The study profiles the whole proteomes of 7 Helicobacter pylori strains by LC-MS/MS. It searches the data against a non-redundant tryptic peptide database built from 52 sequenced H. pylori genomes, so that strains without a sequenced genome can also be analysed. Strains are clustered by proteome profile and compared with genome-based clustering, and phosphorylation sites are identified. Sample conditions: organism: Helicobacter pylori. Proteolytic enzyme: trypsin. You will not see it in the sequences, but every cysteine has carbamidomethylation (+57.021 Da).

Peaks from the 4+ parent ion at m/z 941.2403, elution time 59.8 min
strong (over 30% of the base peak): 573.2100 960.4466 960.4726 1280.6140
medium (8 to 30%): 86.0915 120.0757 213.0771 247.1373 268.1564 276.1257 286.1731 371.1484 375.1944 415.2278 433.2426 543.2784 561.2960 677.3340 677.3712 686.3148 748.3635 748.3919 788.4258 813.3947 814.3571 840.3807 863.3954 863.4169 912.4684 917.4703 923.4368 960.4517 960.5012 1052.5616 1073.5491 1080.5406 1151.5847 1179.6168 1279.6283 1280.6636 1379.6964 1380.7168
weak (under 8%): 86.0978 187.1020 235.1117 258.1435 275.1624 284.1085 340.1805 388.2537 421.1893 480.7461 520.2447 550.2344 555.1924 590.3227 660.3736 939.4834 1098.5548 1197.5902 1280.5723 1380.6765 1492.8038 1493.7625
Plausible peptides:
1. VSVVFQSFGFVPIETPHLEYAEVLLPDASSDIQK (strong, 90%)
Theoretical neutral mass: 3760.9240 Da
Precursor error: +2.2 ppm
Matched intensity: 28%
Cleavages seen: 10 of 33
Assigned peaks: 86.0978 imm L/I | 258.1435 y2-17 | 286.1731 b3 | 388.2537 y3 | 433.2426 int SVVF | 590.3227 y5 | 660.3736 b6 | 677.3340 y6 | 748.3919 y7 | 863.4169 y8 | 960.4726 y9 | 1073.5491 y10 | 1080.5406 b10-18 | 1098.5548 b10 | 1179.6168 b11-18 | 1279.6283 b23-18^2